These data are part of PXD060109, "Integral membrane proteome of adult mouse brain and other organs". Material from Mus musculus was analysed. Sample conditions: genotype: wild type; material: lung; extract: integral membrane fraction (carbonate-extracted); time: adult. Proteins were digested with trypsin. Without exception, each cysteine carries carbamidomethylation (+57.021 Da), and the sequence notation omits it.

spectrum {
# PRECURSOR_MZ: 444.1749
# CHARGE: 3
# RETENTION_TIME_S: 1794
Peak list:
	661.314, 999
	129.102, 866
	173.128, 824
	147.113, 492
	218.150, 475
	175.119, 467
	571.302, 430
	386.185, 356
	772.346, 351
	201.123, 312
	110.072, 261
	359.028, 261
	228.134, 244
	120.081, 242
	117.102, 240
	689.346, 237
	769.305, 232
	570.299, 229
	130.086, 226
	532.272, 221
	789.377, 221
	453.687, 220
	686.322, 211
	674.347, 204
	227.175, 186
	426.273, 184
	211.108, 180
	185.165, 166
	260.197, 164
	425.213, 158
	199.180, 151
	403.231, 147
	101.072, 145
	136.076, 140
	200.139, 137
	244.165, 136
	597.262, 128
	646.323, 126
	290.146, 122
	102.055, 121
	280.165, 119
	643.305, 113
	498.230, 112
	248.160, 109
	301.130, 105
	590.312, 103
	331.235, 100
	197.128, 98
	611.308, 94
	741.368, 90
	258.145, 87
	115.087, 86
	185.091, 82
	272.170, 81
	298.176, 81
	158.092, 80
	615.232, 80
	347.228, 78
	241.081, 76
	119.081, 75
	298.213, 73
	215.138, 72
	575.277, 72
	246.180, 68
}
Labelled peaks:
  175.119 y1
  110.072 imm(H)
  769.305 y7
  453.687 y8 2+
  425.213 y3
  136.076 imm(Y)
  597.262 y5
  158.092 y1-NH3
  615.232 y10 2+
Top hit: TCYHGN(+0.98)GDSYR
P(correct): 0.85
PTMs: deamidation on N6; Molecular formula: C54H75N17O21S; Monoisotopic mass: 1329.5044 Da; Intensity explained: 13%; Bond coverage: 6 of 10; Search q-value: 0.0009; Precursor neutral mass: 1329.503 Da